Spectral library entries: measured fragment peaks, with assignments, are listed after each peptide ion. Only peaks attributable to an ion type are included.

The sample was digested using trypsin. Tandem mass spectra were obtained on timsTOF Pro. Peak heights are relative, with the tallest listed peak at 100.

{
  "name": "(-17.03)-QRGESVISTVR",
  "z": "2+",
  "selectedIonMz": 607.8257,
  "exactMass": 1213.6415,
  "mz": [437.178, 462.270, 524.206, 575.347, 612.311, 640.302, 674.414, 725.394, 753.386, 761.447, 840.414, 913.467, 923.450, 941.464, 947.515, 1012.538, 1040.542, 1214.642],
  "intensity": [1, 2, 1, 3, 1, 5, 1, 2, 4, 3, 1, 1, 2, 3, 4, 3, 1, 100],
  "ion": ["b4-17", "y4", "b5-17", "y5", "a6", "b6", "y6", "a7", "b7", "y7", "b8", "a9", "b9-18", "b9", "y9", "a10", "b10", "p"]
}
Match confidence: high

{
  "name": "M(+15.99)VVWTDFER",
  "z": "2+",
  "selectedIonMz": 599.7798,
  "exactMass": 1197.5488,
  "mz": [219.112, 282.179, 318.183, 364.148, 451.227, 548.244, 549.232, 566.255, 667.302, 835.375, 836.349, 853.379, 952.447],
  "intensity": [9, 10, 8, 7, 25, 4, 6, 17, 31, 5, 7, 100, 69],
  "ion": ["a2", "b3-64", "a3", "internal TDF", "y3", "y4-18", "y4-17", "y4", "y5", "y6-18", "y6-17", "y6", "y7"]
}
Match confidence: high

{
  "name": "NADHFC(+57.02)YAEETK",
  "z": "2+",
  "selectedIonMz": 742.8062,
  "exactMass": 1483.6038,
  "mz": [248.159, 438.170, 488.231, 506.242, 577.275, 584.248, 585.232, 619.223, 650.266, 660.748, 745.261, 900.365, 962.347, 979.361, 1047.442, 1299.527, 1338.504, 1370.561, 1484.603],
  "intensity": [2, 8, 2, 4, 2, 5, 4, 2, 16, 1, 2, 2, 1, 3, 5, 2, 2, 7, 100],
  "ion": ["y2", "b4", "y4-18", "y4", "y5", "y9-17^2", "b5", "b10^2", "y10^2", "b11-18^2", "b6", "y7", "b8-17", "b8", "y8", "y10", "b11", "y11", "p"]
}
Match confidence: high